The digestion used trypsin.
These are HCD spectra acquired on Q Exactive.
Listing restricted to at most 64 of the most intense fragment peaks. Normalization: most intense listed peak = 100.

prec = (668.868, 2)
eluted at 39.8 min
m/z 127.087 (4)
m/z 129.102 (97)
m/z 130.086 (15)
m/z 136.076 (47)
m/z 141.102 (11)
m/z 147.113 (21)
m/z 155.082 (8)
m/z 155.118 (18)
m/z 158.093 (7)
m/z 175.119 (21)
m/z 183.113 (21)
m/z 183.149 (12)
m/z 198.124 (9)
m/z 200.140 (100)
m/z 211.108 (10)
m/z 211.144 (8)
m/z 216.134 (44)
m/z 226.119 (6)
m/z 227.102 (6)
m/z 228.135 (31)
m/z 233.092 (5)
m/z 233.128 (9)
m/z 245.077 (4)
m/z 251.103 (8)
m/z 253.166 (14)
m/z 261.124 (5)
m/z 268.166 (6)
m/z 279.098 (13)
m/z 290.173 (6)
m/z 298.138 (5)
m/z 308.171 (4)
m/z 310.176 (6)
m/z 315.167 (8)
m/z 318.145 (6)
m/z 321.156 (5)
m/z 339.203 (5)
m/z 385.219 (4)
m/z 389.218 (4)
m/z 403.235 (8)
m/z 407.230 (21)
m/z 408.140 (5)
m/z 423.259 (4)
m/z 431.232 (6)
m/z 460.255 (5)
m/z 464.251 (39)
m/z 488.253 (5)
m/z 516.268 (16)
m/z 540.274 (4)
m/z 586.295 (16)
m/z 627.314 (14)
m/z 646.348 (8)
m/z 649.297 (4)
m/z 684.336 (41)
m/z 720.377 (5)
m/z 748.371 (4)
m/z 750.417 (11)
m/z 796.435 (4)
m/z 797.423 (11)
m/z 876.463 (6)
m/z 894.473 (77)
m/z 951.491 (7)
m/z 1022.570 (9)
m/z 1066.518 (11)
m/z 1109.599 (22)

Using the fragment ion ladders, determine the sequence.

With m/z 668.868 and charge 2+, the precursor has a neutral mass of 1335.721 Da.

Series: y; read from: C-terminus; start: water plus a proton (19.018):
y1 147.113: +128.095 = K
y2 310.176: +163.063 = Y
y3 407.230: +97.054 = P
y4 464.251: +57.021 = G
y5 627.314: +163.063 = Y
y6 684.336: +57.022 = G
y7 797.423: +113.087 = L/I
y8 894.473: +97.050 = P
y9 1022.570: +128.097 = K
y10 1109.599: +87.029 = S
What remains between the final y ion and the whole peptide (MH+)? 227.13 = perhaps A + R, or L/I + N, or Q + V (order unknown)

b ladder as read from the N-terminus, with a proton (1.007) as the base:
b2 228.135: +227.128 = perhaps A + R, or L/I + N, or Q + V (order unknown)
b3 315.167: +87.032 = S

So far the sequence reads <gap 227.128>SKPLGYGPYK, with masses in place of the unread parts. L stands for leucine or isoleucine, which have the same mass.

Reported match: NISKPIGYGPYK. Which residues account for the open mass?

The gap of 227.128 is NI, calculated 227.127.
Total: 1335.719 Da calculated, 1335.721 Da from the precursor.

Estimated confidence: 0.99
Fragment annotation:
147.113  y1
310.176  y2
407.230  y3
464.251  y4
627.314  y5
684.336  y6
797.423  y7
894.473  y8
1022.570  y9
1109.599  y10
228.135  b2
315.167  b3
129.102  y1-H2O
130.086  y1-NH3
389.218  y3-H2O
211.108  b2-NH3
298.138  b3-NH3
200.140  a2
127.087  GP-CO internal
155.082  GP internal
183.149  PI-CO internal
198.124  SK-H2O internal
211.144  PI internal
216.134  SK internal
233.128  PY-CO internal
261.124  PY internal
268.166  PIG internal
318.145  YGP internal
431.232  PIGY internal
488.253  PIGYG internal
136.076  imm(Y)